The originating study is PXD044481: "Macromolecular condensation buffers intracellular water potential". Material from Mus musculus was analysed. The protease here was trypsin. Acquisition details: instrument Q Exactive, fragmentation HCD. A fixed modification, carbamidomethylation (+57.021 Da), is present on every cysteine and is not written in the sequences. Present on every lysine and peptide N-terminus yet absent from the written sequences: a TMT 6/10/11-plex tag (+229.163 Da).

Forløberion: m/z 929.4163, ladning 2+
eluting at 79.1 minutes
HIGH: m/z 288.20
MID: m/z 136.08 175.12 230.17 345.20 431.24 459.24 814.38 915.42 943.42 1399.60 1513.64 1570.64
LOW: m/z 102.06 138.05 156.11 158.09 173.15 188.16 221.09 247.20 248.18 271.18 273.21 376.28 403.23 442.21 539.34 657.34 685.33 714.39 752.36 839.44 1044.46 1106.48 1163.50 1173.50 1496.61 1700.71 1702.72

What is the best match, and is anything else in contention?
DNPEEEYGYEDLR
Match probability: 99%
Other candidates: none found

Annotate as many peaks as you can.
288.20	y2
175.12	y1
345.20	b1
230.17	cleaved tag
459.24	b2
136.08	imm Y
943.42	b6
915.42	y7
814.38	b5
1399.60	y11
431.24	a2
1513.64	y12
1570.64	b11
685.33	b4
271.18	y2-NH3
1163.50	b8
158.09	y1-NH3
1044.46	y8
403.23	y3
1106.48	b7
1173.50	y9
657.34	a4
752.36	y6
1496.61	y12-NH3
221.09	internal YG
102.06	imm E
442.21	b2-NH3